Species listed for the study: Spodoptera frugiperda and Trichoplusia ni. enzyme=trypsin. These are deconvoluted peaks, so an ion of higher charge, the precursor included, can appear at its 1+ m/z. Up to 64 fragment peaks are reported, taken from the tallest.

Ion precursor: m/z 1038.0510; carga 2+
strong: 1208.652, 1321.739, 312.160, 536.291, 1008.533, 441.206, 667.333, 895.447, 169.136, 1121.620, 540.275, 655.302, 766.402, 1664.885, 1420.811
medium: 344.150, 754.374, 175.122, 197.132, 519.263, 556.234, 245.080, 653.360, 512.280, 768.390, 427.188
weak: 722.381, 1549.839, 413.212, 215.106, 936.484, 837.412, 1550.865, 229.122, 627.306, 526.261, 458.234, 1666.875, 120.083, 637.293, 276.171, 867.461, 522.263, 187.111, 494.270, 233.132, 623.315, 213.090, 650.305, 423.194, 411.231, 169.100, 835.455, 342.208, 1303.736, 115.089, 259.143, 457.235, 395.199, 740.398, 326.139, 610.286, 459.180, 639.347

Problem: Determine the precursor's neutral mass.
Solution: Using (m/z − 1.00728) × 2, the mass is 2074.087 Da.

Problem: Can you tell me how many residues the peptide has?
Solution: Peptide length = 18 residues.

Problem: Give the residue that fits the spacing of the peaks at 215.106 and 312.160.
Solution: The peaks are 97.054 apart, matching proline (P) with residue mass 97.053.

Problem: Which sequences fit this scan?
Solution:
1) VDPVDEVLSLLEVMPYTR - probable, 90%

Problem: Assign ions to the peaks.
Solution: PV-CO internal (169.136), y1 (175.122), a2 (187.111), PV internal (197.132), DP internal (213.090), b2 (215.106), EV internal (229.122), DE internal (245.080), y2-NH3 (259.143), y2 (276.171), b3 (312.160), VDE-H2O internal (326.139), EVL internal (342.208), VDE internal (344.150), b4 (411.231), DPVD internal (427.188), PVDE internal (441.206), DEVL internal (457.235), y4-NH3 (519.263), b5 (526.261), y4 (536.291), PVDEV internal (540.275), a6 (627.306), b6-H2O (637.293), y5-NH3 (650.305), PVDEVL internal (653.360), b6 (655.302), y5 (667.333), b7 (754.374), y6 (766.402), b8 (867.461), y7 (895.447), b9-H2O (936.484), y8 (1008.533), y9 (1121.620), y10 (1208.652), y11-H2O (1303.736), y11 (1321.739), y12 (1420.811), y13 (1549.839), y14 (1664.885)

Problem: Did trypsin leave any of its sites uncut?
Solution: No, none.

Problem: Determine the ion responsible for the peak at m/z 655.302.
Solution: The ion at m/z 655.302 is b6, corresponding to the first 6 residues (VDPVDE), charge 1+.

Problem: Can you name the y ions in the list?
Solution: y1, y2, y4, y5, y6, y7, y8, y9, y10, y11, y12, y13 and y14.